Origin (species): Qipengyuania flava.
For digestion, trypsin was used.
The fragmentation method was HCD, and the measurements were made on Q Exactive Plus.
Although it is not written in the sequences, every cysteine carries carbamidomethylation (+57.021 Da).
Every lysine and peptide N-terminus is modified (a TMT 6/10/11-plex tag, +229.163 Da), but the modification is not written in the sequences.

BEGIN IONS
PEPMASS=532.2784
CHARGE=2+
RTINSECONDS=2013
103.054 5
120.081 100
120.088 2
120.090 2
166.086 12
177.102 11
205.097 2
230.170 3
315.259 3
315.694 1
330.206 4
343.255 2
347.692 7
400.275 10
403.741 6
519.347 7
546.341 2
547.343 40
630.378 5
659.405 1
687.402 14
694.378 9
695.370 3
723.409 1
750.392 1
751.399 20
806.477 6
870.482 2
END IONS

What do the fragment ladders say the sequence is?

The precursor ion at m/z 532.2784 carries charge 2+, so its neutral mass is 1062.542 Da.

Series: b; read from: N-terminus; start: a proton (1.007):
b1 343.255: +342.248 = L/I with the terminal +229.16
b2 400.275: +57.020 = G
b3 547.343: +147.068 = F
b4 694.378: +147.035 = M(+15.99)
b5 751.399: +57.021 = G
What remains between the final b ion and the whole peptide (MH+, less water)? 294.14 = a mass that would fit F + F

That gives LGFM(+15.99)G<gap 294.14>; these steps do not settle the rest. Any L could be I.

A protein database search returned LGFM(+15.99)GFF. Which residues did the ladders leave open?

294.14 = FF (calculated 294.137)
The whole peptide comes to 1062.541 Da, against 1062.542 measured.

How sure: 99%
Fragment assignments: [(120.081, "Imm-F"), (166.086, "y(1)+"), (177.102, "GF-CO internal"), (205.097, "GF internal"), (230.170, "intact tag"), (315.259, "a(1)+"), (343.255, "b(1)+"), (400.275, "b(2)+"), (519.347, "a(3)+"), (547.343, "b(3)+"), (630.378, "b(4)-CH4SO+"), (687.402, "b(5)-CH4SO+"), (694.378, "b(4)+"), (723.409, "a(5)+"), (751.399, "b(5)+")]